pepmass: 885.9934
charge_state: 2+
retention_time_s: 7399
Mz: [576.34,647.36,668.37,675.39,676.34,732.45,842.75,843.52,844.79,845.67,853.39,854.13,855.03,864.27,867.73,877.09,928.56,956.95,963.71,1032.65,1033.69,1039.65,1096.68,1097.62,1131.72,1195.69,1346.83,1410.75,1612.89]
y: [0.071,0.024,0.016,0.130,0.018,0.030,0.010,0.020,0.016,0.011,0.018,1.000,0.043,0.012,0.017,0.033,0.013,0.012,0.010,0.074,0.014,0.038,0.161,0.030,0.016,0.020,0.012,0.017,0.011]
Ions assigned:
732.45	y6+
1096.68	y10+
1195.69	y11+ +V
576.34	b3+ +[+229.1629]-MSQ
675.39	b4+ +V
843.52	b6+ +PA
1039.65	b8+ +PV
647.36	a4+
877.09	precursor-H2O++
676.34	b4+ isotope
1097.62	y10+ isotope
Shortlist: {"[+229.1629]-MSQVPAPVPLM[+15.9949]SLR": "90%"}
Modifications: a TMT 6/10/11-plex tag on the N-terminus and oxidation on M11 | Monoisotopic mass: 1769.9735 Da | Precursor mass error: -0.7 ppm | Intensity explained: 30% | Bond coverage: 4 of 13 | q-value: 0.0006 | Protein match: Serine/arginine repetitive matrix protein 2 (SRRM2, Q9UQ35) | Observed mass: 1769.972 Da | Order taken from the database: M1-Q3, P5-A6, P7-V8, P9-R14

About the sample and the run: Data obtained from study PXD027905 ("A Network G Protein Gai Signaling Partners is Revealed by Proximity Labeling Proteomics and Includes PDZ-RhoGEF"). This one is from Homo sapiens. The proteins had been digested by trypsin. Acquired on Orbitrap Fusion with CID. Expect fragment mass errors of up to 0.5 m/z.